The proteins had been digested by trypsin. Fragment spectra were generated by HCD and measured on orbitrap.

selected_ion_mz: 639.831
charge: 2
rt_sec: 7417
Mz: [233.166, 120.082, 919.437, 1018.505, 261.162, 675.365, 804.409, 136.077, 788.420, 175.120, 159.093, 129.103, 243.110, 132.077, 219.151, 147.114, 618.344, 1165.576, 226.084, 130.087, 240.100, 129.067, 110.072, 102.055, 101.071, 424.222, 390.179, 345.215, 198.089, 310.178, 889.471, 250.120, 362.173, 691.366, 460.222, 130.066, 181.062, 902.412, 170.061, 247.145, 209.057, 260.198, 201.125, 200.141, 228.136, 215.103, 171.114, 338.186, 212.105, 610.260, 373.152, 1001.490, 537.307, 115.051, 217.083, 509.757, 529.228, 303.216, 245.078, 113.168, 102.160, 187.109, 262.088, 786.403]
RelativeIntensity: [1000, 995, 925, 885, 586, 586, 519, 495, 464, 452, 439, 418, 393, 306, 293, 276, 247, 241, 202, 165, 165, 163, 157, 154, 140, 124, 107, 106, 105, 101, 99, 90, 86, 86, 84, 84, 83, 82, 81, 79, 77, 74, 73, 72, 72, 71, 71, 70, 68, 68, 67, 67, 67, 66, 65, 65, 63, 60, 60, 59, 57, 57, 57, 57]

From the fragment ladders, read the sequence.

The precursor at m/z 639.831, charge 2+, has a neutral mass of 1277.647 Da.

From the C-terminus, the y series, with water plus one proton (19.018) as its origin:
y1 175.120: +156.102 = R
y2 303.216: +128.096 = K
y? 618.344: +315.128 = perhaps E + W (order unknown)
y? 675.365: +57.021 = G
y? 804.409: +129.044 = E
y? 919.437: +115.028 = D
y? 1018.505: +99.068 = V
y? 1165.576: +147.071 = F
From the end of the y ladder to the whole peptide (MH+): 113.08 = L/I

Sequence with mass gaps: LFVDEG{315.128}KR. Each L may be isoleucine.

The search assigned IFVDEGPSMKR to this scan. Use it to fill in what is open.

315.128 = PSM (calculated 315.125)
The peptide's calculated mass is 1277.644 Da.

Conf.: near certain, 99%
Labelled peaks:
* 233.166 = a2
* 120.082 = F immonium
* 919.437 = y8
* 1018.505 = y9
* 261.162 = b2
* 675.365 = y6
* 804.409 = y7
* 175.120 = y1
* 219.151 = internal-FV-CO
* 618.344 = y5
* 1165.576 = y10
* 102.055 = E immonium
* 362.173 = internal-FVD
* 460.222 = y8^2
* 902.412 = y8-NH3
* 247.145 = internal-FV
* 215.103 = internal-VD
* 338.186 = y6^2
* 217.083 = internal-DE-CO
* 509.757 = y9^2
* 303.216 = y2
* 245.078 = internal-DE
* 187.109 = internal-VD-CO
* 786.403 = y7-H2O